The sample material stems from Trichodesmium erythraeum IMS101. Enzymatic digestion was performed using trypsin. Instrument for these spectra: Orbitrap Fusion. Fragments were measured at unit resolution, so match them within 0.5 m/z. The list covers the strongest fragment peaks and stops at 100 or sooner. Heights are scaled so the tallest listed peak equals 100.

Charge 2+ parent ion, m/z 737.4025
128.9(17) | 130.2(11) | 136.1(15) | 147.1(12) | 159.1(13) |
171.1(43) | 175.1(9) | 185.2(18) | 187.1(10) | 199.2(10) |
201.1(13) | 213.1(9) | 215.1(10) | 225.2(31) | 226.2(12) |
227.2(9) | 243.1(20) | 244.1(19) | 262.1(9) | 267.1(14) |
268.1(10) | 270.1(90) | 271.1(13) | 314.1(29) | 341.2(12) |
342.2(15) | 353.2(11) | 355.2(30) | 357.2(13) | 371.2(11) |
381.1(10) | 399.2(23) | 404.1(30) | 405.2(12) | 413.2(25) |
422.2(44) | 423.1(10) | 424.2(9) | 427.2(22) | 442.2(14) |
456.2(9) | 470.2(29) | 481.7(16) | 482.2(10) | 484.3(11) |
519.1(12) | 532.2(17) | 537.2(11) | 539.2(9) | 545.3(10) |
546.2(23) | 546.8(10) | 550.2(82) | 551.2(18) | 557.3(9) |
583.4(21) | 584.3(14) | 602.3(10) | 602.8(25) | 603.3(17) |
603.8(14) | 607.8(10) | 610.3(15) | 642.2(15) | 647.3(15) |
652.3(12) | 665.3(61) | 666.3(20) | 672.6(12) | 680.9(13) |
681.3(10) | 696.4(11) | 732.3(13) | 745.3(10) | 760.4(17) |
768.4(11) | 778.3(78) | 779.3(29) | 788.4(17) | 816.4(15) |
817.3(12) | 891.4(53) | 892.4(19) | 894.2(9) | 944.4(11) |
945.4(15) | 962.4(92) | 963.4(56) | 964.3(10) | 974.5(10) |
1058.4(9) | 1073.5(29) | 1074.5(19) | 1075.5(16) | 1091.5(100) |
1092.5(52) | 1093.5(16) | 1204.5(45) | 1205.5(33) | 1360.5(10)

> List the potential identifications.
{"IGVIEALLDKC(cam)DK": "99%"}

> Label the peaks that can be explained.
147.1 (y1), 262.1 (y2), 422.2 (y3), 550.2 (y4), 665.3 (y5), 778.3 (y6), 891.4 (y7), 962.4 (y8), 481.7 (y8^2+), 1091.5 (y9), 1204.5 (y10), 602.8 (y10^2+), 652.3 (y11^2+), 1360.5 (y12), 680.9 (y12^2+), 171.1 (b2), 270.1 (b3), 583.4 (b6), 696.4 (b7), 404.1 (y3-H2O), 532.2 (y4-H2O), 647.3 (y5-H2O), 760.4 (y6-H2O), 944.4 (y8-H2O), 945.4 (y8-NH3), 1073.5 (y9-H2O), 355.2 (a4), 484.3 (a5), 405.2 (y3-H2O 13C), 423.1 (y3 13C), 551.2 (y4 13C), 666.3 (y5 13C), 779.3 (y6 13C), 892.4 (y7 13C), 963.4 (y8 13C), 1074.5 (y9-H2O 13C), 1092.5 (y9 13C), 1205.5 (y10 13C)

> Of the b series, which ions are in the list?
b2, b3, b6 and b7.

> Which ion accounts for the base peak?
The ion at m/z 1091.5 is y9, corresponding to the last 9 residues (EALLDKCDK), charge 1+.

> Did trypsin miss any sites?
Cleavage did not occur after K10; the total is 1.

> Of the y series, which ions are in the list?
y1, y2, y3, y4, y5, y6, y7, y8, y9, y10, y11 and y12.